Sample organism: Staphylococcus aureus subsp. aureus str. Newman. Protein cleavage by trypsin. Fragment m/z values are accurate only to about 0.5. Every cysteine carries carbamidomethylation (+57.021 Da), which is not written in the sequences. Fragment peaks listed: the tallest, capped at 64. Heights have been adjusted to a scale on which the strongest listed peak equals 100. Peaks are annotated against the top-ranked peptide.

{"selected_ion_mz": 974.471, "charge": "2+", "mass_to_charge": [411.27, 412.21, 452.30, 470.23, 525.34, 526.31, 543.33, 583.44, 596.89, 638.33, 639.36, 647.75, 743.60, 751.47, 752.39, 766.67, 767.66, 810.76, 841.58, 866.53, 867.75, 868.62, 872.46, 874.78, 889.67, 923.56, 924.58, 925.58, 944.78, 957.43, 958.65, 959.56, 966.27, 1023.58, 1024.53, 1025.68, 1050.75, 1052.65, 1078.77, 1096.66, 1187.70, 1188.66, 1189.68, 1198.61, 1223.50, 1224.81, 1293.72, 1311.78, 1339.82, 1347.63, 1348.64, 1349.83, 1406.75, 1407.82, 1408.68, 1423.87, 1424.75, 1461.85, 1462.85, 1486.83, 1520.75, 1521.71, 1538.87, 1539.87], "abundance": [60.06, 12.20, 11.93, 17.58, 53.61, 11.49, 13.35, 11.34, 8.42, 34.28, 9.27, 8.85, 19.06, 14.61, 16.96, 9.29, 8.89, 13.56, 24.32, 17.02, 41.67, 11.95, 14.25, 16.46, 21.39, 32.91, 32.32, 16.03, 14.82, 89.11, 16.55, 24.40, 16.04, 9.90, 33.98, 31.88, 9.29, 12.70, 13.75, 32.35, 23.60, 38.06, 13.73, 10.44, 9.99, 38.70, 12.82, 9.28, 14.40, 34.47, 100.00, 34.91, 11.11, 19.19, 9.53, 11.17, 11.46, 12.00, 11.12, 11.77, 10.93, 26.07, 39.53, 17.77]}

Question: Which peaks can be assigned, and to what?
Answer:
mz,ion
411.27,y3
525.34,y4
1347.63,y11
638.33,y5
1024.53,y9
923.56,y8
1187.70,y10
743.60,b7-H2O
470.23,b5-H2O
866.53,y7
874.78,y15^2+
751.47,y6
412.21,y3 M+1
526.31,y4 M+1
1424.75,b13 M+1
583.44,b6-H2O
1423.87,b13
1520.75,b14-NH3
639.36,y5 M+1

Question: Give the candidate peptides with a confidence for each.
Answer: ISEGTICYTGDILNPER(+10.01) (99%)